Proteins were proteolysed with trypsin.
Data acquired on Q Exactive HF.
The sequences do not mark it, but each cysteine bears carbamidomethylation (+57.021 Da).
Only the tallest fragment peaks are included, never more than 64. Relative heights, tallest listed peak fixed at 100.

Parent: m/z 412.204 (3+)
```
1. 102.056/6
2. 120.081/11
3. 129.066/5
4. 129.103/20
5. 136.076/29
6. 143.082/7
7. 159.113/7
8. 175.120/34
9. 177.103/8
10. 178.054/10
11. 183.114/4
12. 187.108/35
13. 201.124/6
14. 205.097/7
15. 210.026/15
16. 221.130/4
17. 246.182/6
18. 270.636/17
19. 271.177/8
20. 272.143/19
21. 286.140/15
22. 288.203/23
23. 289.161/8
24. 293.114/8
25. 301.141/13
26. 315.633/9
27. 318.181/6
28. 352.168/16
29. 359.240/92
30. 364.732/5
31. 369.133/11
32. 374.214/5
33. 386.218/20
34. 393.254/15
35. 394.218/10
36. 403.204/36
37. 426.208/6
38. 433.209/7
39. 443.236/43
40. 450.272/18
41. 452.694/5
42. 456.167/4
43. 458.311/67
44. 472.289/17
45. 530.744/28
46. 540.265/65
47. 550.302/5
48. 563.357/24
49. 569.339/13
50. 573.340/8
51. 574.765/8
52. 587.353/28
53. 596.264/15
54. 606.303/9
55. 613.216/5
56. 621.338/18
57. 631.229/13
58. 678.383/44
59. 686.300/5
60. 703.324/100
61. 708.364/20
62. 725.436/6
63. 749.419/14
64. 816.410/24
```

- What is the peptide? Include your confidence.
  DVGFIYHNNR
P(correct): 0.99

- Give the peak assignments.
  imm F 120.081, imm Y 136.076, y1 175.120, a2 187.108, y4++ 270.636, y2 289.161, internal GFI 318.181, y5++ 352.168, y3 403.204, b9++ 530.744, y4 540.265, y5-NH3 686.300, y5 703.324, y6 816.410
Further peaks fit a co-eluting peptide: AADIGFVK (2+, m/z 410.73): b2 143.082, y2 246.182, y4 450.272, y5 563.357, y6 678.383, y7 749.419